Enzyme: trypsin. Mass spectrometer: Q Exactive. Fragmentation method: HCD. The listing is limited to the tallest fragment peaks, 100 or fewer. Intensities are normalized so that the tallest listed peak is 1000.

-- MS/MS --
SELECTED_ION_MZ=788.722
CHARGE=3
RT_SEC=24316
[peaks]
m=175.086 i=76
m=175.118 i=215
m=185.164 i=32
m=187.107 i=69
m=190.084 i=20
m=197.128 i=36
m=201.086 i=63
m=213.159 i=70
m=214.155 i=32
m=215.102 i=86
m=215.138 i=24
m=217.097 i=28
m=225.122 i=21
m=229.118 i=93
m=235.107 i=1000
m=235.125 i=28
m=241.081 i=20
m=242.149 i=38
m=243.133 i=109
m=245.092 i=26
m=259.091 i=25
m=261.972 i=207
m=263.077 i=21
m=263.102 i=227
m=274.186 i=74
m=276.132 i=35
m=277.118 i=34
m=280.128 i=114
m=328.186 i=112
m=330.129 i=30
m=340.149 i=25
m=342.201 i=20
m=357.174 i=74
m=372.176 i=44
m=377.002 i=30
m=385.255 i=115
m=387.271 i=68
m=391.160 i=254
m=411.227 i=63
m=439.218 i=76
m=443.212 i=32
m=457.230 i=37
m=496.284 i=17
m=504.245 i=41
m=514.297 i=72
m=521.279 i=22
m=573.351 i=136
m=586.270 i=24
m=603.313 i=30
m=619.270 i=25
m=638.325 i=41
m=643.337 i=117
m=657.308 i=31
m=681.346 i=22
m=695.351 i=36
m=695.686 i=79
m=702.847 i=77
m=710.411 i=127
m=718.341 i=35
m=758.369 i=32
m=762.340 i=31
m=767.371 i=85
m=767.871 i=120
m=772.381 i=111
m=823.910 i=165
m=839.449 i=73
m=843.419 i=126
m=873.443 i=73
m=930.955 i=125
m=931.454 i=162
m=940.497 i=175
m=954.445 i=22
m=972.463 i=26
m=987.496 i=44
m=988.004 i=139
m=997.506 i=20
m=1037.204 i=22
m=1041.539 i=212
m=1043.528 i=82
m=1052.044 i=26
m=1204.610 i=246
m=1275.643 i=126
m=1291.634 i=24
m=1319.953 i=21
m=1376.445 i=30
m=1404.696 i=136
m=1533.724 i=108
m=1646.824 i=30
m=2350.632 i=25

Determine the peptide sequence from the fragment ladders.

Precursor at m/z 788.722 and 3+, hence neutral mass 2363.144 Da.

y series, read from the C-terminus, beginning at water plus a proton (19.018):
y1 175.118: +156.100 = R
y2 274.186: +99.068 = V
y3 387.271: +113.085 = L/I
y4 573.351: +186.080 = W
y5 710.411: +137.060 = H
y6 839.449: +129.038 = E
y7 940.497: +101.048 = T
y8 1041.539: +101.042 = T
y9 1204.610: +163.071 = Y
y10 1275.643: +71.033 = A
y11 1404.696: +129.053 = E
y12 1533.724: +129.028 = E
y13 1646.824: +113.100 = L/I
Gap between the last y ion and the whole peptide (MH+): 717.33 = a stretch that the mass alone does not identify

Starting from a proton (1.007), the b series reads from the N-terminus:
b2 263.102: +262.095 = maybe D + F, or M + M; order not shown
b3 391.160: +128.058 = Q
b4 504.245: +113.085 = L/I
b5 619.270: +115.025 = D
b6 718.341: +99.071 = V

These steps get as far as <gap 262.095>QLDVLEEAYTTEHWLVR, leaving the gaps open. Read L as L or I.

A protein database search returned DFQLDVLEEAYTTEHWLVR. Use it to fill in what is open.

DF accounts for the 262.095 gap (calc. 262.095).
Calculated mass 2363.143 Da; observed 2363.144 Da.

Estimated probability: 99%
Ion assignments: 175.118 (y1), 185.164 (int(VL-CO)), 187.107 (int(DV-CO)), 201.086 (int(EA)), 213.159 (int(VL)), 214.155 (int(QL-CO)), 215.102 (int(DV)), 215.138 (int(LE-CO)), 225.122 (int(LE-H2O)), 229.118 (int(LD)), 235.107 (a2), 241.081 (int(EE-H2O)), 242.149 (int(QL)), 243.133 (int(LE)), 245.092 (b2-H2O), 259.091 (int(EE)), 263.102 (b2), 274.186 (y2), 276.132 (int(FQ)), 328.186 (int(LDV)), 330.129 (int(EEA)), 342.201 (int(VLE)), 357.174 (int(QLD)), 372.176 (int(LEE)), 387.271 (y3), 391.160 (b3), 411.227 (y6-H2O++), 443.212 (int(LEEA)), 457.230 (int(DVLE)), 504.245 (b4), 521.279 (y8++), 573.351 (y4), 619.270 (b5), 638.325 (y10++), 702.847 (y11++), 710.411 (y5), 718.341 (b6), 758.369 (y12-H2O++), 767.371 (y12++), 767.871 (y12++ isotope), 823.910 (y13++), 839.449 (y6), 873.443 (y14++), 930.955 (y15++), 931.454 (y15++ isotope), 940.497 (y7), 987.496 (y16++), 1041.539 (y8), 1204.610 (y9), 1275.643 (y10), 1404.696 (y11), 1533.724 (y12), 1646.824 (y13)